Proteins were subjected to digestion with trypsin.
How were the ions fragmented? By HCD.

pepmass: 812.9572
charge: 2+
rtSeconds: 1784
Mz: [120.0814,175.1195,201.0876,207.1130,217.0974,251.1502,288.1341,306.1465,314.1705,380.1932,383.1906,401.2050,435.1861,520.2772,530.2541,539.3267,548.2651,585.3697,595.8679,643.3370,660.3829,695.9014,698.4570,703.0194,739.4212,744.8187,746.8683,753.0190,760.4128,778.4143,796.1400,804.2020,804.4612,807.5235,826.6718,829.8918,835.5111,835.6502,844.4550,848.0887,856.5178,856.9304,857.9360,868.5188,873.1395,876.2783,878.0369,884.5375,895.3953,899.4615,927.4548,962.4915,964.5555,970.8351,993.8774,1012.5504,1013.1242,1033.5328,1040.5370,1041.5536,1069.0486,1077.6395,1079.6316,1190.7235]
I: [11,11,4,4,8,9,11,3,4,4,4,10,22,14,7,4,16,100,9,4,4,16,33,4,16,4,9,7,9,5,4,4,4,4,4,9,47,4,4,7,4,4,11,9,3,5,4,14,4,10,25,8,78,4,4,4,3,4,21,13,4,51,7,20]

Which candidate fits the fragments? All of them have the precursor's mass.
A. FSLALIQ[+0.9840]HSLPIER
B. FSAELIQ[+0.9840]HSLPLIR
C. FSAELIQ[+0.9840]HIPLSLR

Option C, FSAELIQ[+0.9840]HIPLSLR. The number of matched b and y ions is 3 for A, 15 for B and 17 for C.

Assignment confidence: secure, 99%
Peak annotations: 175.1195 (y1), 585.3697 (y5), 698.4570 (y6), 835.5111 (y7), 964.5555 (y8), 1077.6395 (y9), 539.3267 (y9²⁺), 1190.7235 (y10), 595.8679 (y10²⁺), 660.3829 (y11²⁺), 695.9014 (y12²⁺), 739.4212 (y13²⁺), 306.1465 (b3), 435.1861 (b4), 548.2651 (b5), 927.4548 (b8), 1040.5370 (b9), 217.0974 (b2-H2O), 288.1341 (b3-H2O), 530.2541 (b5-H2O), 643.3370 (b6-H2O), 207.1130 (a2), 520.2772 (a5), 899.4615 (a8), 1012.5504 (a9), 201.0876 (AE internal), 251.1502 (HI internal), 314.1705 (AEL internal), 380.1932 (IQ[+0.9840]H internal), 401.2050 (SAEL internal), 120.0814 (imm F)